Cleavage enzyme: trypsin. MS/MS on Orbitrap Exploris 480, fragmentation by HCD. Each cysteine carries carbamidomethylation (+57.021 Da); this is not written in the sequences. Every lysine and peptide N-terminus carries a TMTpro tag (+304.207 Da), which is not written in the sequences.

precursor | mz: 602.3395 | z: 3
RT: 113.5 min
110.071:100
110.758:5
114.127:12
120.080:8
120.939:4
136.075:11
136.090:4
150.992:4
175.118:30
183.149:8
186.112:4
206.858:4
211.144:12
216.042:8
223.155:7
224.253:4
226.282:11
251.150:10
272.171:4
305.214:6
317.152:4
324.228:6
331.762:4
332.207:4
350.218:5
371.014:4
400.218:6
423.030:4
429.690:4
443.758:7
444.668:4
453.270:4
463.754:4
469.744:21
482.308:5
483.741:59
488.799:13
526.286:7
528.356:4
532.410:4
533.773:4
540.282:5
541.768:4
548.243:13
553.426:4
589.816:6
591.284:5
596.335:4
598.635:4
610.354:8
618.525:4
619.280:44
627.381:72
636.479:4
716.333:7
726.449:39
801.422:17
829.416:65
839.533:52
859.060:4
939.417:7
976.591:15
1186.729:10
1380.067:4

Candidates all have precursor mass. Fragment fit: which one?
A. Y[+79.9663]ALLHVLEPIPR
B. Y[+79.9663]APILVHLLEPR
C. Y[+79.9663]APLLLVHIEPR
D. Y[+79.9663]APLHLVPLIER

D
Matches among the b and y ions: 6 for A, 11 for B, 9 for C and 14 for D.

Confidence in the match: 0.99
Peak identities: 175.118 [y1 +R] | 627.381 [y5] | 726.449 [y6 +V] | 839.533 [y7 +L] | 976.591 [y8 +H] | 488.799 [y8²⁺] | 1186.729 [y10 +PL] | 548.243 [b1 +Y[+79.9663]] | 619.280 [b2 +A] | 716.333 [b3 +P] | 829.416 [b4 +L] | 483.741 [b5²⁺ +H] | 540.282 [b6²⁺ +L] | 589.816 [b7²⁺ +V] | 400.218 [y3-NH3] | 610.354 [y5-NH3] | 591.284 [a2] | 801.422 [a4] | 596.335 [precursor-H2O³⁺] | 183.149 [int(PL-CO)] | 211.144 [int(PL)] | 223.155 [int(LH-CO)] | 251.150 [int(LH)] | 324.228 [int(PLI)] | 350.218 [int(HLV)] | 453.270 [int(PLIE)] | 110.071 [immonium H] | 136.075 [immonium Y] | 216.042 [immonium Y(ph)] | 305.214 [whole tag]